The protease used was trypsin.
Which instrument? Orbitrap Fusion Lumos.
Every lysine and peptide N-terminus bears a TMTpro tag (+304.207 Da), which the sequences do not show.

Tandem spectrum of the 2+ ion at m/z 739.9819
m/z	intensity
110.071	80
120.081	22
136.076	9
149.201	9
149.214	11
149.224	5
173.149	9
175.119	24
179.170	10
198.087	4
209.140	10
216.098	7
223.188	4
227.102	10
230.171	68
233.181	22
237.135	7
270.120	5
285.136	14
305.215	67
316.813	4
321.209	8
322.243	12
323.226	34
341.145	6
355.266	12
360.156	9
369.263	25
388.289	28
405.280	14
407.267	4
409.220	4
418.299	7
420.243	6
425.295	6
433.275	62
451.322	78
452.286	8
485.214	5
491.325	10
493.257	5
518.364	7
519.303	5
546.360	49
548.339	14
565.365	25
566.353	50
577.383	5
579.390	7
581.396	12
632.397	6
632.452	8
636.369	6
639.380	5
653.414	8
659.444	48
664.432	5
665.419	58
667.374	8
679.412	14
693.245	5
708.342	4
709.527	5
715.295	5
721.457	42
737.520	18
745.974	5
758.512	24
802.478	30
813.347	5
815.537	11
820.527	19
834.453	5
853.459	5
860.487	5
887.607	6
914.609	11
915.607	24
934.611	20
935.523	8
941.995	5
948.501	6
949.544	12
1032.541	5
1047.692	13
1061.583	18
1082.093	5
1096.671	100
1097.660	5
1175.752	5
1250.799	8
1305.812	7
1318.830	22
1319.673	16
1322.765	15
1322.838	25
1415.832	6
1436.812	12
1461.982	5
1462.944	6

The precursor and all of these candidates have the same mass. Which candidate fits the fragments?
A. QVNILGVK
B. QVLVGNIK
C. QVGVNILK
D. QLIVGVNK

Candidate D: QLIVGVNK.

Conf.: probable
Lower-ranked matches: QILVGVNK [unlikely]
Peak labels (first sequence):
- y1, 451.322
- y2, 565.365
- y3, 664.432
- y4, 721.457
- y5, 820.527
- b1, 433.275
- b2, 546.360
- b3, 659.444
- b4, 758.512
- b5, 815.537
- b6, 914.609
- y2-NH3, 548.339
- a1, 405.280
- a2, 518.364
- tag ion, 305.215